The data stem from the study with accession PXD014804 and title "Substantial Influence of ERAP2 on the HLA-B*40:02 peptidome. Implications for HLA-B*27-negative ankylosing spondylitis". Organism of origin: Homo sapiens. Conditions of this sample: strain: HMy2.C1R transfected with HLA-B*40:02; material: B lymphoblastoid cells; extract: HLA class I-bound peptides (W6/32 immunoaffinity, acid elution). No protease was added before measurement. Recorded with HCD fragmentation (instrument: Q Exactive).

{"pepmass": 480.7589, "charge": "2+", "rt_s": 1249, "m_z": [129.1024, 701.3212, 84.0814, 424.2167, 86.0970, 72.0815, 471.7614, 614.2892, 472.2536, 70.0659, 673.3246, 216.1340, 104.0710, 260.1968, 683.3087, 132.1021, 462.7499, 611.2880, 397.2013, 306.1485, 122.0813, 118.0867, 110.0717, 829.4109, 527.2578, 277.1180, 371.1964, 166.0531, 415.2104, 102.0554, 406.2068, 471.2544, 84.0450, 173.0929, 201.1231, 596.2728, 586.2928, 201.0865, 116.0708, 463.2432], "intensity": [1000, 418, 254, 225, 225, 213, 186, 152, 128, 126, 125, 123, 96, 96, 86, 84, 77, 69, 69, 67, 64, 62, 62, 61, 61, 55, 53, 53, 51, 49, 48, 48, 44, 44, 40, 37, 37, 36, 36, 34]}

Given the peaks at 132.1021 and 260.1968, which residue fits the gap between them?
The distance between the peaks is 128.0947, which fits the residue mass of lysine (K), 128.0950.

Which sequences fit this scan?
REGPSSSKL (very high, 99%)

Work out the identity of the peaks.
132.1021 is y(1) | 260.1968 is y(2) | 527.2578 is b(5) | 614.2892 is b(6) | 701.3212 is b(7) | 829.4109 is b(8) | 415.2104 is b(8)^2 | 596.2728 is b(6)-18 | 683.3087 is b(7)-18 | 406.2068 is b(8)-18^2 | 586.2928 is a(6) | 673.3246 is a(7) | 70.0659 is imm P | 84.0450 is imm E-18 | 84.0814 is imm K-17 | 86.0970 is imm L/I | 102.0554 is imm E

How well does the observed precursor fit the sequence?
The deviation from the calculated m/z of 480.7591 is -0.4 ppm.